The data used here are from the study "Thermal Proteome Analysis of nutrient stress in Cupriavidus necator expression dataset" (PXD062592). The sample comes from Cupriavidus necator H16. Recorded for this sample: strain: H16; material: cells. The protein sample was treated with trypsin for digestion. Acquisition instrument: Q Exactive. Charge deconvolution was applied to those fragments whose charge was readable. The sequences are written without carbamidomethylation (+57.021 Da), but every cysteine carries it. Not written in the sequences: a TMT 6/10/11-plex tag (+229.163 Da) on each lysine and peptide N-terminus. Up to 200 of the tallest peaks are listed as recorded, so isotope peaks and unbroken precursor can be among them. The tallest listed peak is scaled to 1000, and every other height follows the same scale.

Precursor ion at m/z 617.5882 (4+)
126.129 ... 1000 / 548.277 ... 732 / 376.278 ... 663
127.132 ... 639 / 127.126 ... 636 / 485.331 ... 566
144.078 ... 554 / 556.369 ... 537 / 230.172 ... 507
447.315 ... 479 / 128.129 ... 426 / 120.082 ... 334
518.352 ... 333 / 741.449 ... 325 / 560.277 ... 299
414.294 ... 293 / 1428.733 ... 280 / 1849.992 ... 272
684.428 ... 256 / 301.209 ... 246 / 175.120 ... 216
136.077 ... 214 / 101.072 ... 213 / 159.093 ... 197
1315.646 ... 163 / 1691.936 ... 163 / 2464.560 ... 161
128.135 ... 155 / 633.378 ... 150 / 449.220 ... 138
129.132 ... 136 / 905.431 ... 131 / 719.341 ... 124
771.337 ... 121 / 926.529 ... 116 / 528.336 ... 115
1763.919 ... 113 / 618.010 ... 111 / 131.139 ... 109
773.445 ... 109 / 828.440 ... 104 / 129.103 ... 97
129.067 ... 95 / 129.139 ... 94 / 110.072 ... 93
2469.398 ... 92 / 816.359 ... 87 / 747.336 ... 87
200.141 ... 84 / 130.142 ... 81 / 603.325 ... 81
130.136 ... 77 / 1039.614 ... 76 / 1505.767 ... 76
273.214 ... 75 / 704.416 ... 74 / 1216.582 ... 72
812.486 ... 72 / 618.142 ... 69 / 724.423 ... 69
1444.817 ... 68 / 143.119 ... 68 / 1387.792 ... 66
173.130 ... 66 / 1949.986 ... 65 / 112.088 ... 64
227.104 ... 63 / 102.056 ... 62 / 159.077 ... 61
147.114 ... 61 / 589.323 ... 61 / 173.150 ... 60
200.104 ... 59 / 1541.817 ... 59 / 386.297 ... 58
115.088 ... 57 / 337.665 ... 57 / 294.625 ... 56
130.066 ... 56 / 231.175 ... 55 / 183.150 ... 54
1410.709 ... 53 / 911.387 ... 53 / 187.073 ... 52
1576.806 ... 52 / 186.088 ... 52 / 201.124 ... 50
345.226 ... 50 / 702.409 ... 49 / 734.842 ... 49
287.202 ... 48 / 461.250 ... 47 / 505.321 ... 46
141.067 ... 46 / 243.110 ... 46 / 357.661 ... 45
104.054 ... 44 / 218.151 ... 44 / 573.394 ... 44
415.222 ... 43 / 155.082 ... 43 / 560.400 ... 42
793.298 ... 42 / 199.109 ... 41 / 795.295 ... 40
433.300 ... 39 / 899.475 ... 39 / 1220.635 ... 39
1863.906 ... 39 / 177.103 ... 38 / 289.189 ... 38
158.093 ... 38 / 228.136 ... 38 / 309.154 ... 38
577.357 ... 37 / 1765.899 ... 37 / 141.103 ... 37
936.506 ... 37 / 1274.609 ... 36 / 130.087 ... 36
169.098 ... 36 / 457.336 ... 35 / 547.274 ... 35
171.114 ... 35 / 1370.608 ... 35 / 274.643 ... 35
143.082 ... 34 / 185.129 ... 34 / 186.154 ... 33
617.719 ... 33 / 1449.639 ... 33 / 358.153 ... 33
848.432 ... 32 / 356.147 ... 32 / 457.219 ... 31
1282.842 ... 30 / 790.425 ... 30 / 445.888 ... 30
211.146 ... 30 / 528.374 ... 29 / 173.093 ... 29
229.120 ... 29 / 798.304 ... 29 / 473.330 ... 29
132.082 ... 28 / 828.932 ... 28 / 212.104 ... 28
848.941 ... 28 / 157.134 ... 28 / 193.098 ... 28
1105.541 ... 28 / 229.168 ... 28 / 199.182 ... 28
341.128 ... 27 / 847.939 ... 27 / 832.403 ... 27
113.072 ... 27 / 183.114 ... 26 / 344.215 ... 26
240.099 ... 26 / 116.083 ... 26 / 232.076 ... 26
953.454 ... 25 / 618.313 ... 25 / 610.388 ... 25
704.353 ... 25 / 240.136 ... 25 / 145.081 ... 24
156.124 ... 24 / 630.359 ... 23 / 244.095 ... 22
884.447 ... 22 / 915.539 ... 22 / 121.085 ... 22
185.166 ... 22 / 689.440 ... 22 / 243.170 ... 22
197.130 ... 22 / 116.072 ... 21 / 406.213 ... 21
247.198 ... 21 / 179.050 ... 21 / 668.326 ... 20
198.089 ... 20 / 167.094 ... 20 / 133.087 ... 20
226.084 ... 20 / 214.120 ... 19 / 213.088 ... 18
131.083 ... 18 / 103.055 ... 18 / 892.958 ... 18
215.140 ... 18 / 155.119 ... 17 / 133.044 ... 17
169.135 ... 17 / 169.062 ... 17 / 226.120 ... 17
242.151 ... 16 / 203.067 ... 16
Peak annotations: no assignments
Likeliest peptide: no peptide assigned
Measured neutral mass: 2466.324 Da